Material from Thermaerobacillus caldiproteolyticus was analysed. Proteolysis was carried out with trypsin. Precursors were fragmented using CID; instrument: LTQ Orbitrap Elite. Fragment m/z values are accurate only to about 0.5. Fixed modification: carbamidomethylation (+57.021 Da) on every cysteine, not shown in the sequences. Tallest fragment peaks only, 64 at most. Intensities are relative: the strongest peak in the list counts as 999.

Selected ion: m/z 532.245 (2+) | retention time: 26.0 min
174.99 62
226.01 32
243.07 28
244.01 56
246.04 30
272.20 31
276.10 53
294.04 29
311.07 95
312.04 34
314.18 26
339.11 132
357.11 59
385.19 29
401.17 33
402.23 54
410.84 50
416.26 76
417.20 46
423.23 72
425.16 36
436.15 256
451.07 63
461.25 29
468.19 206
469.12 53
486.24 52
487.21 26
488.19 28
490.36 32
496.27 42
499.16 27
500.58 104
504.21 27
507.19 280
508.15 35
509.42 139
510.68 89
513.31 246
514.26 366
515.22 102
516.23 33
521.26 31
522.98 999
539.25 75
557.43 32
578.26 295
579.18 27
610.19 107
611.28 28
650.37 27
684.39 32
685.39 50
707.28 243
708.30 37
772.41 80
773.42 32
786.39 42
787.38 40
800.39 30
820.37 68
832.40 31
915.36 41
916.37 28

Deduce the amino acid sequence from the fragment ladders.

A precursor at m/z 532.245 with charge 2+ means a neutral mass of 1062.475 Da.

Series: y; read from: C-terminus; start: water plus a proton (19.018):
y1 174.99: +155.97 = R
y2 276.10: +101.11 = T
y3 436.15: +160.05 = C(+57.02)
y4 507.19: +71.04 = A
y5 578.26: +71.07 = A
y6 707.28: +129.02 = E
y7 820.37: +113.09 = L/I
Last y ion to MH+: 243.11 = possibly D + K/Q, or E + N, or G + W, or R + S (order not shown)

Start at 1.007 (a proton) and follow the b series from the N-terminus:
b2 244.01: +243.00 = possibly D + K/Q, or E + N, or G + W, or R + S (order not shown)
b3 357.11: +113.10 = L/I
b4 486.24: +129.13 = E

Result: [gap 243.00]LEAACTR, incomplete where a mass is shown. Any L could be I.

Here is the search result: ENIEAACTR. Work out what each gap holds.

243.00: EN, 243.086 by calculation
Calculated mass 1062.476 Da; observed 1062.475 Da.

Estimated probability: 99%
Fragment ions: 522.98 (precursor-H2O++), 578.26 (y5), 507.19 (y4), 436.15 (y3), 707.28 (y6), 468.19 (b4-H2O), 339.11 (b3-H2O), 610.19 (b6-H2O), 539.25 (b5-H2O), 820.37 (y7), 174.99 (y1), 357.11 (b3), 244.01 (b2), 276.10 (y2), 486.24 (b4), 708.30 (y6 13C), 508.15 (y4 13C), 226.01 (b2-H2O), 579.18 (y5 13C)